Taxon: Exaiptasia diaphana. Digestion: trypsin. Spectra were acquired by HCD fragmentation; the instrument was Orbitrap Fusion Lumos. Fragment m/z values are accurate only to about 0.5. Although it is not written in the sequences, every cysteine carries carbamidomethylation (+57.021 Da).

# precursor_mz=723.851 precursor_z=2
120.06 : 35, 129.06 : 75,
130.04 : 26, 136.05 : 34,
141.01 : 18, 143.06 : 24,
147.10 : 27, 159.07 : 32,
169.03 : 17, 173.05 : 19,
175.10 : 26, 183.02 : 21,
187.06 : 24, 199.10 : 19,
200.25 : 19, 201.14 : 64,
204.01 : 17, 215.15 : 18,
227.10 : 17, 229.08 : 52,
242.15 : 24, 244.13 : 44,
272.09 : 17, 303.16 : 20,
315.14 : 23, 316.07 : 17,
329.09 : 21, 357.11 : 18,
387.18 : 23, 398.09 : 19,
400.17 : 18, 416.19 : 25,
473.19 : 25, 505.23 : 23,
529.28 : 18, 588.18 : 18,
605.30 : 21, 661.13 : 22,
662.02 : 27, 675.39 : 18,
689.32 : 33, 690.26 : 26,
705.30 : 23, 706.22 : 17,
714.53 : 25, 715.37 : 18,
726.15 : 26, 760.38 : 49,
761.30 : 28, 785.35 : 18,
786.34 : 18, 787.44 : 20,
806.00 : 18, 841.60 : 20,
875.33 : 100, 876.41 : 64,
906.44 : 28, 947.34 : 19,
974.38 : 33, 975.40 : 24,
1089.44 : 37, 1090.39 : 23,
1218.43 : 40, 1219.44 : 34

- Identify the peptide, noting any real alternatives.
  * VEEDVDACILQR (0.99)

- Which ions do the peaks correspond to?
  y1	175.10
a2	201.14
b2	229.08
y2	303.16
y3	416.19
b4	473.19
y4	529.28
y5	689.32
y6	760.38
y6+i	761.30
y7	875.33
y7+i	876.41
y8	974.38
y8+i	975.40
y9	1089.44
y9+i	1090.39
y10	1218.43
y10+i	1219.44